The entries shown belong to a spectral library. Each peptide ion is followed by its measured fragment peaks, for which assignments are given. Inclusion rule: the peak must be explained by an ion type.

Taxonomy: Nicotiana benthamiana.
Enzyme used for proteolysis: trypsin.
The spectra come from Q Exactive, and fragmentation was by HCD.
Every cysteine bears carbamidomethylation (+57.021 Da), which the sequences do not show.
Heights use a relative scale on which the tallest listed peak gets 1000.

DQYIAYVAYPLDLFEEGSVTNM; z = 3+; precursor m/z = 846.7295
150.058;143 y1
183.149;178 int PL-28
187.107;209 int SV
207.112;89 int AY-28
211.143;110 int PL
216.097;354 a2
227.065;194 b2-17
235.106;122 int AY
244.092;1000 b2
247.074;204 y2-17
249.158;157 int YI-28
264.101;343 y2
277.117;122 int FE
277.153;133 int YI
326.170;589 int PLD
334.175;166 int AYV
348.120;171 y3-17
348.190;133 int YIA
365.147;264 y3
405.210;151 int QYI
407.155;770 b3
439.255;217 int PLDL
489.232;113 int YPLD
520.237;226 b4
586.327;216 int PLDLF
591.277;346 b5
715.368;211 int PLDLFE
754.334;371 b6
853.411;247 b7
906.434;98 b8-18
924.444;308 b8
Confidence in the match: 99%